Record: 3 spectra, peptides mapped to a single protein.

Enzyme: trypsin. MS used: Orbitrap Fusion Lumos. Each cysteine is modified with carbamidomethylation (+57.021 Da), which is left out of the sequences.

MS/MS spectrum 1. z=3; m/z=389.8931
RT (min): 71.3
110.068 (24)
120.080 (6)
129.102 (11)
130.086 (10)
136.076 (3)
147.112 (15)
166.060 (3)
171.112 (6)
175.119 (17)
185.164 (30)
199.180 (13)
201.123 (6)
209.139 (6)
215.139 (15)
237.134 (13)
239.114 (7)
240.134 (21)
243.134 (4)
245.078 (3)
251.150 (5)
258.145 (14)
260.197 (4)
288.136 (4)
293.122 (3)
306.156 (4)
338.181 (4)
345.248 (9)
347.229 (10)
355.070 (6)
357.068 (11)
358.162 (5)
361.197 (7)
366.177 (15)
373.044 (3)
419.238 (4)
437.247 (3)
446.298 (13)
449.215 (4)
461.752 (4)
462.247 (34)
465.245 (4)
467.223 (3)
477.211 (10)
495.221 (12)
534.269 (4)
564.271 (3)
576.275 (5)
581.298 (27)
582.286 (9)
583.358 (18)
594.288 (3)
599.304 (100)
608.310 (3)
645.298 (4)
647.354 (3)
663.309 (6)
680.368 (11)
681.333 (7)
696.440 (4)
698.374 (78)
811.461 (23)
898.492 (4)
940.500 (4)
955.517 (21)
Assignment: VLGSIVHTWR [firm, 99%]
Matched peaks:
110.068 (24) ?
120.080 (6) ?
129.102 (11) ?
130.086 (10) ?
136.076 (3) ?
147.112 (15) ?
166.060 (3) ?
171.112 (6) LG internal
175.119 (17) y1
185.164 (30) a2
199.180 (13) ?
201.123 (6) SI internal
209.139 (6) VH-CO internal
215.139 (15) ?
237.134 (13) VH internal
239.114 (7) HT internal
240.134 (21) LGS-H2O internal
243.134 (4) ?
245.078 (3) ?
251.150 (5) ?
258.145 (14) LGS internal
260.197 (4) ?
288.136 (4) TW internal
293.122 (3) ?
306.156 (4) ?
338.181 (4) VHT internal
345.248 (9) ?
347.229 (10) ?
355.070 (6) ?
357.068 (11) ?
358.162 (5) ?
361.197 (7) y2
366.177 (15) ?
373.044 (3) ?
419.238 (4) ?
437.247 (3) ?
446.298 (13) ?
449.215 (4) ?
461.752 (4) ?
462.247 (34) y3
465.245 (4) ?
467.223 (3) ?
477.211 (10) ?
495.221 (12) ?
534.269 (4) ?
564.271 (3) ?
576.275 (5) ?
581.298 (27) y4-H2O
582.286 (9) y4-NH3
583.358 (18) ?
594.288 (3) ?
599.304 (100) y4
608.310 (3) ?
645.298 (4) ?
647.354 (3) ?
663.309 (6) ?
680.368 (11) y5-H2O
681.333 (7) ?
696.440 (4) ?
698.374 (78) y5
811.461 (23) y6
898.492 (4) y7
940.500 (4) ?
955.517 (21) y8

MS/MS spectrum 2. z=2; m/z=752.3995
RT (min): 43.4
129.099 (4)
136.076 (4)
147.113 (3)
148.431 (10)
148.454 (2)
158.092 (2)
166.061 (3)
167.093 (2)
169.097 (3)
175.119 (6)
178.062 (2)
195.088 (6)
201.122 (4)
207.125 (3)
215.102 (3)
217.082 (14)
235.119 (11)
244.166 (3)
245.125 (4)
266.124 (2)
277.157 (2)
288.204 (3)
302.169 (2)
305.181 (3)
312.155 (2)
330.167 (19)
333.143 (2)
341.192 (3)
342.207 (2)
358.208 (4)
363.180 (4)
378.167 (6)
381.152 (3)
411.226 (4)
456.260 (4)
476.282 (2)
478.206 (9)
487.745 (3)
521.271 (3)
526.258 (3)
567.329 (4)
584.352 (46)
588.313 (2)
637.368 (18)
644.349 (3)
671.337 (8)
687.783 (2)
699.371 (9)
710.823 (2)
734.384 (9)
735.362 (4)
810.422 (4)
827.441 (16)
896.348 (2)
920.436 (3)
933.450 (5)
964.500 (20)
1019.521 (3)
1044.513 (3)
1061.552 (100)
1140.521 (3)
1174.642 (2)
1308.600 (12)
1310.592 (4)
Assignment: TDLLPHQDPSRPK [firm, 99%]
Matched peaks:
129.099 (4) ?
136.076 (4) ?
147.113 (3) y1
148.431 (10) ?
148.454 (2) ?
158.092 (2) ?
166.061 (3) ?
167.093 (2) ?
169.097 (3) ?
175.119 (6) ?
178.062 (2) ?
195.088 (6) ?
201.122 (4) ?
207.125 (3) PH-CO internal
215.102 (3) ?
217.082 (14) b2
235.119 (11) PH internal
244.166 (3) y2
245.125 (4) ?
266.124 (2) HQ internal
277.157 (2) ?
288.204 (3) ?
302.169 (2) a3
305.181 (3) ?
312.155 (2) b3-H2O
330.167 (19) b3
333.143 (2) ?
341.192 (3) y6-H2O++
342.207 (2) ?
358.208 (4) ?
363.180 (4) PHQ internal
378.167 (6) ?
381.152 (3) HQD internal
411.226 (4) ?
456.260 (4) ?
476.282 (2) ?
478.206 (9) PHQD internal
487.745 (3) ?
521.271 (3) ?
526.258 (3) ?
567.329 (4) y5-NH3
584.352 (46) y5
588.313 (2) ?
637.368 (18) ?
644.349 (3) ?
671.337 (8) ?
687.783 (2) ?
699.371 (9) y6
710.823 (2) ?
734.384 (9) ?
735.362 (4) ?
810.422 (4) y7-NH3
827.441 (16) y7
896.348 (2) ?
920.436 (3) ?
933.450 (5) ?
964.500 (20) y8
1019.521 (3) ?
1044.513 (3) y9-NH3
1061.552 (100) y9
1140.521 (3) ?
1174.642 (2) y10
1308.600 (12) ?
1310.592 (4) ?

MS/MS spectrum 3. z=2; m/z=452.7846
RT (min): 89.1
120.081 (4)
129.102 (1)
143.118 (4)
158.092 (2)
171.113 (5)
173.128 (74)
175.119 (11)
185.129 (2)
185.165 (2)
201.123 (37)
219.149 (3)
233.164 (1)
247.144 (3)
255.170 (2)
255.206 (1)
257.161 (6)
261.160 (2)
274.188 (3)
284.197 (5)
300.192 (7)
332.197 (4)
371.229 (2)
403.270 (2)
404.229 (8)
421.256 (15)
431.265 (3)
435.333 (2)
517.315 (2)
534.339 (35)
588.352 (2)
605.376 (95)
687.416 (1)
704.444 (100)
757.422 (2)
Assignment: SLVALFVR [firm, 99%]
Matched peaks:
120.081 (4) imm F
129.102 (1) ?
143.118 (4) VA-CO internal
158.092 (2) y1-NH3
171.113 (5) VA internal
173.128 (74) a2
175.119 (11) y1
185.129 (2) AL internal
185.165 (2) ?
201.123 (37) b2
219.149 (3) FV-CO internal
233.164 (1) LF-CO internal
247.144 (3) FV internal
255.170 (2) ?
255.206 (1) ?
257.161 (6) y2-NH3
261.160 (2) LF internal
274.188 (3) y2
284.197 (5) LVA internal
300.192 (7) b3
332.197 (4) ALF internal
371.229 (2) b4
403.270 (2) ?
404.229 (8) y3-NH3
421.256 (15) y3
431.265 (3) VALF internal
435.333 (2) ?
517.315 (2) y4-NH3
534.339 (35) y4
588.352 (2) y5-NH3
605.376 (95) y5
687.416 (1) y6-NH3
704.444 (100) y6
757.422 (2) ?

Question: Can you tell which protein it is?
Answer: NADH dehydrogenase [ubiquinone] 1 alpha subcomplex subunit 12 (g.21287, A0A1B6EZ87, Cuerna arida).

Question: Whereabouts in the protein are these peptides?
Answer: VLGSIVHTWR (2-11), SLVALFVR (22-29), TDLLPHQDPSRPK (88-100).

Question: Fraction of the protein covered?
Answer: Covered: 31 of 137 residues = 23%.